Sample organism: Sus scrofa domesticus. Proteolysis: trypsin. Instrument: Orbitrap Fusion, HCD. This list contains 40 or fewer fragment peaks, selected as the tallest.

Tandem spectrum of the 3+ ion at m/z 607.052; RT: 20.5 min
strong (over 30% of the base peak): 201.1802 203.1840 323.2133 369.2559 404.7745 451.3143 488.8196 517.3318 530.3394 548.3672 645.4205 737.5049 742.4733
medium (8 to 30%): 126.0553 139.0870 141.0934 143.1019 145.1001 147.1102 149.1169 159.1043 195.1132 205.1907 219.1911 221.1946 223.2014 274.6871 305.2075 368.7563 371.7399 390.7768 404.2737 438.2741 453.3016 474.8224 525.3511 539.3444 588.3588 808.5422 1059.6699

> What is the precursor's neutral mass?
(m/z − 1.00728) × 3 = 1818.134 Da.

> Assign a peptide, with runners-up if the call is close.
- [iTRAQ8plex]-K[iTRAQ8plex]APATPPPK[iTRAQ8plex], probability 99%

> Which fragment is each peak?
{"b2^2": 404.7745, "y2": 548.3672, "y3^2": 323.2133, "b1^2": 369.2559, "y3": 645.4205, "y4": 742.4733, "y1": 451.3143, "b1": 737.5049, "b5-18^2": 530.3394, "b4^2": 488.8196, "y4^2": 371.7399, "b2": 808.5422, "y2^2": 274.6871, "b5^2": 539.3444, "b5-18": 1059.6699, "int. PP": 195.1132, "b3^2": 453.3016}

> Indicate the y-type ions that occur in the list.
y1, y2, y3 and y4.

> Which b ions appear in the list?
b1, b2, b3, b4 and b5.

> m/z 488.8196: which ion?
The ion b4^2 accounts for m/z 488.8196: the first 4 residues (KAPA), charge 2+.

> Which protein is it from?
Nascent polypeptide associated complex subunit alpha (A0A8D2C507), residues 1011 to 1019; number of other genes with the same peptide: 3.